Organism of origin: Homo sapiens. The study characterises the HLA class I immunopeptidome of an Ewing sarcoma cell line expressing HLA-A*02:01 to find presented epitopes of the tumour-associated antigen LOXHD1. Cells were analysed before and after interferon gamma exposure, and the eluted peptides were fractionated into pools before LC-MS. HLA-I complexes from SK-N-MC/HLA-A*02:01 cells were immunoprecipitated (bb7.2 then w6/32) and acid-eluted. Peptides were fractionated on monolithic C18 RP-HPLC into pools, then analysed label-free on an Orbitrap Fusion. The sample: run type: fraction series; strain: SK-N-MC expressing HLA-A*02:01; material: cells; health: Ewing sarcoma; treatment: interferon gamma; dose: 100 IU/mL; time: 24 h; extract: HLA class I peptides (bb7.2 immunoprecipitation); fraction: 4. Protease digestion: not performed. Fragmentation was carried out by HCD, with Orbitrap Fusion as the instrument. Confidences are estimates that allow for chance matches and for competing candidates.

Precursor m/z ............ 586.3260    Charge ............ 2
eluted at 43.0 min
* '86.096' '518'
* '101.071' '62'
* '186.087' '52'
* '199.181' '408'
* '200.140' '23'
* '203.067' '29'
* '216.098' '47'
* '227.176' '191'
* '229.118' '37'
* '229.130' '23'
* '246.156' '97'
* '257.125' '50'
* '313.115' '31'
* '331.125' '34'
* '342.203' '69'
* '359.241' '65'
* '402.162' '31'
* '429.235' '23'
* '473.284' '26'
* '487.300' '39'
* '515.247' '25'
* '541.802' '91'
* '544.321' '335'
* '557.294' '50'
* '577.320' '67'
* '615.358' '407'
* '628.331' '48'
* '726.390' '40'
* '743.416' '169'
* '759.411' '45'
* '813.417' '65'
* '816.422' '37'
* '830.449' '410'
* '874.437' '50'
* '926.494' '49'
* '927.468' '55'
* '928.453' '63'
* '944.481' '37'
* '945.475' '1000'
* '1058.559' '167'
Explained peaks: 246.156 y2 +RA | 359.241 y3 +I | 487.300 y4 +Q | 544.321 y5 +G | 615.358 y6 +A | 743.416 y7 +Q | 830.449 y8 +S | 945.475 y9 +D | 1058.559 y10 +L | 227.176 b2 +IL | 342.203 b3 +D | 429.235 b4 +S | 557.294 b5 +Q | 628.331 b6 +A | 813.417 b8 +GQ | 926.494 b9 +I | 541.802 b10^2 +R | 229.130 y2-NH3 | 726.390 y7-NH3 | 927.468 y9-H2O | 928.453 y9-NH3 | 199.181 a2 | 577.320 prec-H2O^2 | 186.087 int GQ | 203.067 int DS | 216.098 int SQ | 229.118 int LD | 257.125 int QAG | 313.115 int DSQ-H2O | 331.125 int DSQ | 402.162 int DSQA | 86.096 immonium L/I | 101.071 immonium Q
Hits: {"ILDSQAGQIRA": "very high"}
PTMs: none
Mass error: +1.5 ppm
Intensity explained: 95%
Bond coverage: 10 of 10
Species: Homo sapiens
Order taken from the database: none